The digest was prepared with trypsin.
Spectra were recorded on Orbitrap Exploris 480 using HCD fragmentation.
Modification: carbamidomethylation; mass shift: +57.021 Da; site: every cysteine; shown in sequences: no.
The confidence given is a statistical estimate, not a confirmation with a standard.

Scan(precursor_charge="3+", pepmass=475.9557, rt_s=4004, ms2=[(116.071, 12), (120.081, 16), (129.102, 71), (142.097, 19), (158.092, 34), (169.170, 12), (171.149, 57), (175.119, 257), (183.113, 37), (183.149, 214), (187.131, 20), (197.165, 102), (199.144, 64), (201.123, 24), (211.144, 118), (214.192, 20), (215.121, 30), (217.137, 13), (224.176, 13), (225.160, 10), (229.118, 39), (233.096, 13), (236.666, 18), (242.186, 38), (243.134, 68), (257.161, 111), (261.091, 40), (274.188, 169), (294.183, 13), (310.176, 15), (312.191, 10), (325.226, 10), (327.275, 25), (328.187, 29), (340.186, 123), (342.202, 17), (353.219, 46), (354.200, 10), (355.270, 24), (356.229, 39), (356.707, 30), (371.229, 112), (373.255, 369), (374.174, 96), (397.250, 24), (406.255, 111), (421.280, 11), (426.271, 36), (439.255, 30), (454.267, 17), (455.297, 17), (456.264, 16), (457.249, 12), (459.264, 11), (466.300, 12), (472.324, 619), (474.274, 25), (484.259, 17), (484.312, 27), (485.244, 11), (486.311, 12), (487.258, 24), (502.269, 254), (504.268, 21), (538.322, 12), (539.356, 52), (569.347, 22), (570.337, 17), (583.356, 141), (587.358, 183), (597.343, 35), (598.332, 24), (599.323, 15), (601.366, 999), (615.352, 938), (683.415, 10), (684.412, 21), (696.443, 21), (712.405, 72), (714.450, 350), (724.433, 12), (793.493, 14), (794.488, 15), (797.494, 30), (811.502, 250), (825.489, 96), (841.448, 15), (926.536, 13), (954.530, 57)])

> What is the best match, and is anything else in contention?
KLEMIPLEVVVR
Probability correct: 99%

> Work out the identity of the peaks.
175.119 y1
274.188 y2
373.255 y3
187.131 y3++
472.324 y4
236.666 y4++
601.366 y5
714.450 y6
811.502 y7
406.255 y7++
242.186 b2
371.229 b3
502.269 b4
615.352 b5
712.405 b6
356.707 b6++
825.489 b7
954.530 b8
158.092 y1-NH3
257.161 y2-NH3
356.229 y3-NH3
455.297 y4-NH3
583.356 y5-H2O
696.443 y6-H2O
793.493 y7-H2O
397.250 y7-H2O++
224.176 b2-H2O
225.160 b2-NH3
353.219 b3-H2O
354.200 b3-NH3
484.259 b4-H2O
485.244 b4-NH3
597.343 b5-H2O
598.332 b5-NH3
214.192 a2
474.274 a4
587.358 a5
684.412 a6
797.494 a7
926.536 a8
171.149 int. VV-CO
183.149 int. IP-CO
199.144 int. VV
201.123 int. EV-CO
211.144 int. IP
229.118 int. EV
233.096 int. EM-CO
243.134 int. LE
261.091 int. EM
310.176 int. EVV-H2O
328.187 int. EVV
340.186 int. PLE
342.202 int. LEV
374.174 int. LEM
439.255 int. PLEV
487.258 int. LEMI
538.322 int. PLEVV

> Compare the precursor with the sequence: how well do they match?
Against the calculated m/z of 475.9548, the error is +1.9 ppm.

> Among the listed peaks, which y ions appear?
y1, y2, y3, y4, y5, y6 and y7.

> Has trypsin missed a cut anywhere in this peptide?
n = 1; after K1.

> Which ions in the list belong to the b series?
b2, b3, b4, b5, b6, b7 and b8.